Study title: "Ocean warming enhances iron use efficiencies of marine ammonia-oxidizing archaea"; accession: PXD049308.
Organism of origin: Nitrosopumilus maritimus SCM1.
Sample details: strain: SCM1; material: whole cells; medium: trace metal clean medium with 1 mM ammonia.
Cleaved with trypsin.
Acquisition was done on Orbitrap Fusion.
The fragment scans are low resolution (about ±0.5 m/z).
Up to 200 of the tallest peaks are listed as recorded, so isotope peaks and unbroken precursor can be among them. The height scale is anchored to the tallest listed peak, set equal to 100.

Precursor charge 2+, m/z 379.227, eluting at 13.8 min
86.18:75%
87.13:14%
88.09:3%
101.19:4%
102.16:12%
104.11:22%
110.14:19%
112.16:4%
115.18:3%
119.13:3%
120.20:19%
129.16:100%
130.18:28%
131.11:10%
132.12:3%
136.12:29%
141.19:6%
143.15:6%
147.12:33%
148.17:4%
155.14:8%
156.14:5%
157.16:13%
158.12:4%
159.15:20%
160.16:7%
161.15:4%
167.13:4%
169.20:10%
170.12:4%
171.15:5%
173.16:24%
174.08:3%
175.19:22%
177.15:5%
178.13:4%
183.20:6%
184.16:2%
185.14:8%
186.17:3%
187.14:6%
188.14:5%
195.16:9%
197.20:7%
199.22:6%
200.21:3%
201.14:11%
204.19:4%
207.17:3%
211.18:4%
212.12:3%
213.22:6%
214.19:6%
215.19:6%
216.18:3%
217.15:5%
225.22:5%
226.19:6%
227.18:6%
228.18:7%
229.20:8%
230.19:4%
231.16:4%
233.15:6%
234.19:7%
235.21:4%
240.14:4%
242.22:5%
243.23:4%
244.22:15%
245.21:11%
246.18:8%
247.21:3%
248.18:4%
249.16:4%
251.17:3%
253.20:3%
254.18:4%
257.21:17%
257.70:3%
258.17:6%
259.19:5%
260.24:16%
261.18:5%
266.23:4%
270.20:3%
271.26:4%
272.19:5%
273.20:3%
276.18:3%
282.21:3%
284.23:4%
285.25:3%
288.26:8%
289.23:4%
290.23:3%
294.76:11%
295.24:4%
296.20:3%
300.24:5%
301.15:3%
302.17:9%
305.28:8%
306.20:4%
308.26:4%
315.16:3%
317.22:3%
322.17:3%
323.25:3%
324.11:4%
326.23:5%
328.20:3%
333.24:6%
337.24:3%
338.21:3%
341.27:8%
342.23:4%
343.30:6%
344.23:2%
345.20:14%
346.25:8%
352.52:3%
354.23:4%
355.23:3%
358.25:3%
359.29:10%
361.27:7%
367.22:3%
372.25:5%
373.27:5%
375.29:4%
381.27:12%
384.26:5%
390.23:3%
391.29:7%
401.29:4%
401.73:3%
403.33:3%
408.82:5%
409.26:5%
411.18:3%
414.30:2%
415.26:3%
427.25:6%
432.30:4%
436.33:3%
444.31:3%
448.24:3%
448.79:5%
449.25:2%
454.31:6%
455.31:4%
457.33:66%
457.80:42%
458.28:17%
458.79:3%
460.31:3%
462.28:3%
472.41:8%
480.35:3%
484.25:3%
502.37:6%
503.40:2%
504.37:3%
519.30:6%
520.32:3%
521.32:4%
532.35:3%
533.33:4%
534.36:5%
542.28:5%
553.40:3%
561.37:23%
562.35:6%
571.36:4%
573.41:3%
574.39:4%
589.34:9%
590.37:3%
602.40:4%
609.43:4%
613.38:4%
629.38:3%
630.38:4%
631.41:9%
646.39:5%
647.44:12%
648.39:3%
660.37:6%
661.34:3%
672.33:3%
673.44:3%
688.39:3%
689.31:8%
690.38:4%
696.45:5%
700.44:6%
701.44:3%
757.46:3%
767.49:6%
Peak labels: y1-H2O at 129.16, immonium L/I at 86.18, y1 at 147.12, a2 at 159.15, y2 at 244.22, b2-H2O at 169.20, b2 at 187.14, b3 at 300.24, b4 at 415.26
Best hit: SVLDVPK
Estimated confidence: 98%
Close rivals: none
Monoisotopic mass: 756.4382 Da
Intensity explained: 18%
Bond coverage: 5 of 6
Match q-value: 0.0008
Protein match: 4-hydroxybutyrate--CoA ligase [ADP-forming] (Nmar_0206, A9A1Y1)
Location: 58-64
Order not fixed by the main ion series: S1-V2